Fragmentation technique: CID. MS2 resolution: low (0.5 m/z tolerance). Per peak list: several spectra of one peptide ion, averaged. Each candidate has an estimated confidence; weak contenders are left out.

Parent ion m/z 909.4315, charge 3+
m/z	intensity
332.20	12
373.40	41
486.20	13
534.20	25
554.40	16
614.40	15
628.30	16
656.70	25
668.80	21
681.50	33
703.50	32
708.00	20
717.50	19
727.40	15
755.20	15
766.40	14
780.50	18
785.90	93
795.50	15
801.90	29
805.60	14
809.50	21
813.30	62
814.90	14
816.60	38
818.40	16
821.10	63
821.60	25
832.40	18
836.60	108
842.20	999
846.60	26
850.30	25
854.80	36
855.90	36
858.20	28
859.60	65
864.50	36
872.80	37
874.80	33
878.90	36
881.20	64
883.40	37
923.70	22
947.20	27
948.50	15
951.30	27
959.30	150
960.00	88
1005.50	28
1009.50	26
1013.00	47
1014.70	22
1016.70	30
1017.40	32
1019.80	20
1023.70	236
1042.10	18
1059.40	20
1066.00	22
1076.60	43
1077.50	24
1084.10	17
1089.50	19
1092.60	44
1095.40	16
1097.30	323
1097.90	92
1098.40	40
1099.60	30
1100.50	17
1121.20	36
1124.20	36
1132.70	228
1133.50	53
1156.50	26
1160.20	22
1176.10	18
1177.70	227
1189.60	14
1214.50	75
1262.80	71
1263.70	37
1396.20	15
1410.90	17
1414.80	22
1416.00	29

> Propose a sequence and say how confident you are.
SDPYAFEAQM[Oxidation]RPETASLIC[Carbamidomethyl]GLPEK
How sure: 99%

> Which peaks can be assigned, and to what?
y3 = 373.40 | y6 = 703.50 | y7 = 816.60 | y9 = 1016.70 | y13 = 1414.80 | y14++ = 785.90 | y15++ = 859.60 | y16++ = 923.70 | y17++ = 959.30 | y18++ = 1023.70 | y19++ = 1097.30 | y20++ = 1132.70 | y21++ = 1214.50 | y22++ = 1262.80 | y22+++ = 842.20 | b5 = 534.20 | b6 = 681.50 | b9 = 1009.50 | b10 = 1156.50 | b19++ = 1092.60 | b20++ = 1121.20 | b21++ = 1177.70

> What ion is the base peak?
The ion at m/z 842.20 is y22+++, corresponding to the last 22 residues (PYAFEAQMRPETASLICGLPEK), charge 3+.

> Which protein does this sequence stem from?
1,4-alpha-glucan branching enzyme GlgB (glgB, P07762), residues 203 to 226.

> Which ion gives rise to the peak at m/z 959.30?
The ion y17++ accounts for m/z 959.30: the last 17 residues (AQMRPETASLICGLPEK), charge 2+.